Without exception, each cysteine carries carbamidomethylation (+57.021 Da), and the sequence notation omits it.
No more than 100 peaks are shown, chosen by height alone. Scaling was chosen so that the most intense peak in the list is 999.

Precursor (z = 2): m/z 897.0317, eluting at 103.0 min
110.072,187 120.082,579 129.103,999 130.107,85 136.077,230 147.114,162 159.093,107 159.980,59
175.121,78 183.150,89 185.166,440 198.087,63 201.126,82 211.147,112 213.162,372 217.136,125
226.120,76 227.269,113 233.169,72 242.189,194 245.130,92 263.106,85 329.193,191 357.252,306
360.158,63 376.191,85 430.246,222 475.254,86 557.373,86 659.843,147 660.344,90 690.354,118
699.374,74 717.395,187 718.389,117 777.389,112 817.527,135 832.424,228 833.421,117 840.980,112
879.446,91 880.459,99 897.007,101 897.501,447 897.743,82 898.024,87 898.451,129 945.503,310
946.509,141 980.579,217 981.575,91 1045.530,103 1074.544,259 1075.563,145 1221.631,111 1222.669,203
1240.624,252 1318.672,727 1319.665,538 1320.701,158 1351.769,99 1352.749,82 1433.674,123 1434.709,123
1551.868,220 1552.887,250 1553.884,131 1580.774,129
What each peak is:
147.114,y_1
357.252,y_3
557.373,y_5
817.527,y_7
980.579,y_8
1351.769,y_11
1551.868,y_13
242.189,b_2
129.103,y_1-H2O
120.082,immonium F
136.077,immonium Y
130.107,y_1-H2O 13C
981.575,y_8 13C
Match: IKSLEEIYLFSLPIK
Reliability: 0.99
Could also be: n/a
Calculated monoisotopic mass: 1792.0386 Da; Precursor mass error: +5.7 ppm; Explained intensity: 28%; Source protein: Small ribosomal subunit protein uS5 (RPS2, P15880); Location: 75-89; Protein's organism: Homo sapiens; Neutral mass: 1792.049 Da
Likely interfering peptide: VLFDPFELDTSVTPGR/2 at m/z 896.97, with y_1 175.121, b_2 213.162, y_4 430.246, y_7 717.395, y_8 832.424, y_11 1221.631, y_12 1318.672, y_14 1580.774

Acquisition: The sample is from Homo sapiens. Recorded for this sample: material: RNA pull-down eluate; treatment: bait: biotinylated sense HILPS RNA. The enzyme used for digestion was trypsin. Note that the data were acquired on Q Exactive with HCD fragmentation.